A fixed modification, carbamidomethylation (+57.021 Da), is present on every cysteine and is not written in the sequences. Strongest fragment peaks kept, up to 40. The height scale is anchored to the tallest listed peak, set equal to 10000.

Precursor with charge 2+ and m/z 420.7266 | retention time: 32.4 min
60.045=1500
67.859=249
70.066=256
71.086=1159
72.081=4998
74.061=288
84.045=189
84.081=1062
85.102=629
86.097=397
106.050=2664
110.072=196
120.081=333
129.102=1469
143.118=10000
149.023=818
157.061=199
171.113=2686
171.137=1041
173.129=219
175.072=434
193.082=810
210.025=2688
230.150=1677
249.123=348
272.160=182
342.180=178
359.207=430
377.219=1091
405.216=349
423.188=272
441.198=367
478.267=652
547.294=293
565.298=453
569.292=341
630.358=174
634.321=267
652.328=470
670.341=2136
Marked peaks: 106.05 y1, 193.08 y2, 441.20 y4, 569.29 y5, 670.34 y6, 171.11 b2, 272.16 b3, 175.07 y2-H2O, 423.19 y4-H2O, 652.33 y6-H2O, 630.36 b6-H2O, 143.12 a2, 230.15 int TK, 249.12 int FT, 359.21 int TKF-H2O, 377.22 int TKF, 478.27 int TKFT, 60.05 immonium S, 72.08 immonium V, 74.06 immonium T, 84.08 immonium K-NH3, 120.08 immonium F
Likeliest peptide: AVTKFTSS (confidence 0.99)
Modifications: none
Monoisotopic mass: 839.4389 Da
Matched intensity: 75%
Bond coverage: 5 of 7
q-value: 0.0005
Observed mass: 839.439 Da
Residues whose order the peaks leave open: A1-V2, F5-T6

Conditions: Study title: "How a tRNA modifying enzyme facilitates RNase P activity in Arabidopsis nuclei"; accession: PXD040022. This sample is of Nicotiana benthamiana origin. Recorded for this sample: material: leaves; extract: immunoprecipitation. Cleaved with trypsin. Instrument: Q Exactive.